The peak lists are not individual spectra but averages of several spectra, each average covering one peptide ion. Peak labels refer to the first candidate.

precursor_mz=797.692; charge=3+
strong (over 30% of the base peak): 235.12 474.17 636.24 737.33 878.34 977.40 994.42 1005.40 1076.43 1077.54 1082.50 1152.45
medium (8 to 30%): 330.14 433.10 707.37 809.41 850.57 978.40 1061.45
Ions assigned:
b3-H2O: 330.14
y6: 636.24
y7: 737.33
y16-H2O^2+: 850.57
b16^2+: 878.34
y9-NH3 or a9: 977.40
y9: 994.42
b9: 1005.40
b10: 1076.43
b10 isotope: 1077.54
y11: 1152.45
First choice: YSPVLNTDDAYASQETYGPDGK, 0.90
Monoisotopic mass: 2390.0550 Da
Bond coverage: 6 of 21
Order not shown by the fragments: Y1-D9, A12-S13, Q14-E15, Y17-K22

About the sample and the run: The sample analysed here came from Zea mays. Fragmentation = HCD. MS2 resolution: low (0.5 m/z tolerance).